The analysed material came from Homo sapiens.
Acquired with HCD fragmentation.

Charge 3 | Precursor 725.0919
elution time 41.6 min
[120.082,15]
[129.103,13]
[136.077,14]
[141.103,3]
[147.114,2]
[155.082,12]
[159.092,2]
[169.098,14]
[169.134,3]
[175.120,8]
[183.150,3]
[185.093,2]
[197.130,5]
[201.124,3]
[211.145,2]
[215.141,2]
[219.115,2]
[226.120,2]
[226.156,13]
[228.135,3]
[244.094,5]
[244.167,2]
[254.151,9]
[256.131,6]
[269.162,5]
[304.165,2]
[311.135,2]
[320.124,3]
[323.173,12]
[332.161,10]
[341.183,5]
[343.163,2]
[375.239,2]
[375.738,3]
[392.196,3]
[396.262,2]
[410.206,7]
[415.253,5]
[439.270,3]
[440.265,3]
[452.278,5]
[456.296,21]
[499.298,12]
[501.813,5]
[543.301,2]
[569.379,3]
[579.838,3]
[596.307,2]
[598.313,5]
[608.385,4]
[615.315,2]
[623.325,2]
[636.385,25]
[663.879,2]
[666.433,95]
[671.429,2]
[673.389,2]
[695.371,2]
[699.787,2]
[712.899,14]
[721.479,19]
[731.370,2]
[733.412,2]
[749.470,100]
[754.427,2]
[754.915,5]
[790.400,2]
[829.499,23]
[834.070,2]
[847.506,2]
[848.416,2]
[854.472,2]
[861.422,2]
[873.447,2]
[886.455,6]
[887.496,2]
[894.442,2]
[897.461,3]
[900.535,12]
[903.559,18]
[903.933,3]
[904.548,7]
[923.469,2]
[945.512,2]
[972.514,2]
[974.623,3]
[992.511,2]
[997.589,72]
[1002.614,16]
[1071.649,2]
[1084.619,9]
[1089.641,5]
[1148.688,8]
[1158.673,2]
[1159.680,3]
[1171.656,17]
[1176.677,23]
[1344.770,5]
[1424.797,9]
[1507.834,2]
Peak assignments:
| m/z | ion |
|---|---|
| 175.120 | y1 |
| 456.296 | y4 |
| 569.379 | y5 |
| 666.433 | y6 |
| 829.499 | y7 |
| 415.253 | y7^2+ |
| 900.535 | y8 |
| 997.589 | y9 |
| 499.298 | y9^2+ |
| 1084.619 | y10 |
| 1171.656 | y11 |
| 1424.797 | y14 |
| 712.899 | y14^2+ |
| 440.265 | b4 |
| 269.162 | b5^2+ |
| 636.385 | b6 |
| 749.470 | b7 |
| 375.239 | b7^2+ |
| 452.278 | b9^2+ |
| 1002.614 | b10 |
| 501.813 | b10^2+ |
| 1089.641 | b11 |
| 1176.677 | b12 |
| 1344.770 | b14 |
| 1507.834 | b15 |
| 754.427 | b15^2+ |
| 439.270 | y4-NH3 |
| 120.082 | b2-NH3^2+ |
| 1158.673 | b12-H2O |
| 579.838 | b12-H2O^2+ |
| 663.879 | b14-H2O^2+ |
| 721.479 | a7 |
| 974.623 | a10 |
| 1148.688 | a12 |
| 141.103 | internal PA-CO |
| 155.082 | internal PG |
| 169.098 | internal PA |
| 169.134 | internal VP-CO |
| 183.150 | internal LP-CO |
| 185.093 | internal PS |
| 197.130 | internal VP |
| 211.145 | internal LP |
| 254.151 | internal PGV |
| 256.131 | internal SPA |
| 332.161 | internal PAY |
| 341.183 | internal PGVS |
| 343.163 | internal SSPA |
| 136.077 | immonium Y |
| 1159.680 | b12-H2O iso1 |
Likeliest peptide: RVPSPVLPGVSSPAYPIPALR - 99%
Molecular formula: C101H165N27O26
Bond coverage: 14 of 20
Taxon: Homo sapiens
Observed mass: 2172.254 Da
Stretches of unproven order: R1-S4, P8-G9, P18-L20